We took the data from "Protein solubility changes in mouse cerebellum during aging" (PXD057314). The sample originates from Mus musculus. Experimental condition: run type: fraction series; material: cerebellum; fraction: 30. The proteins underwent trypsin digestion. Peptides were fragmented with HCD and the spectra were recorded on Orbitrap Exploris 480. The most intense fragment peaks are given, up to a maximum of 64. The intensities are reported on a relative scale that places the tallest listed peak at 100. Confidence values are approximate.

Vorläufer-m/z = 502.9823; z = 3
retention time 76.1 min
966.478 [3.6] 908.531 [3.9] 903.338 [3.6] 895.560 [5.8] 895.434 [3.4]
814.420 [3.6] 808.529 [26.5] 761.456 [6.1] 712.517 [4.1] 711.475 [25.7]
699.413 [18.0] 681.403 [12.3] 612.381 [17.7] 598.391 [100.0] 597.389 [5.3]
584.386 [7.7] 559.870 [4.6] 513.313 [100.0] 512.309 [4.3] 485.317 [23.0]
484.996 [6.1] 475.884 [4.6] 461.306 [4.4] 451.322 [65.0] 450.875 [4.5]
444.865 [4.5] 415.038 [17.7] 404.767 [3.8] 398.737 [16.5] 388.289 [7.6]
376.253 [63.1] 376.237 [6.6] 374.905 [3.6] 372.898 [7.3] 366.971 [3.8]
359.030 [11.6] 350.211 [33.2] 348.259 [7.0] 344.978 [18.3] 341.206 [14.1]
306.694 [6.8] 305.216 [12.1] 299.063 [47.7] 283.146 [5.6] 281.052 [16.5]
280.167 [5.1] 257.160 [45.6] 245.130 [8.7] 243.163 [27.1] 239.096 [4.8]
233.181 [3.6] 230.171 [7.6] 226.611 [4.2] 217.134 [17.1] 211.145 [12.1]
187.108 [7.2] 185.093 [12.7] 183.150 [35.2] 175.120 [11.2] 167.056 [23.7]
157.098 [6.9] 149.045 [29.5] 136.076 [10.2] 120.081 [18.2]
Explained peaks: 120.081 (Imm-F); 157.098 (int. SP-CO); 183.150 (int. PL-CO); 185.093 (int. SP); 187.108 (int. VS); 211.145 (int. PL); 257.160 (b_2 2+); 305.216 (tag ion); 306.694 (b_3 2+); 341.206 (b_4-H2O 2+); 348.259 (a_1); 350.211 (b_4 2+); 376.253 (b_1); 398.737 (b_5 2+); 404.767 (y_4 2+); 451.322 (y_1); 485.317 (a_2); 513.313 (b_2); 584.386 (a_3); 598.391 (y_2); 612.381 (b_3); 681.403 (b_4-H2O); 699.413 (b_4); 711.475 (y_3); 808.529 (y_4); 895.560 (y_5)
Sequences that fit:
1. (tmtpro)-AHVSPLFK(tmtpro)	99%
Mods: a TMTpro tag on the N-terminus and a TMTpro tag on K8; Formula: C59[13C]14H117N13[15N]4O16; Precursor mass error: +2.3 ppm; Matched intensity: 66%; Bond coverage: 7 of 7; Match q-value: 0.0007; Organism: Mus musculus; Observed mass: 1505.925 Da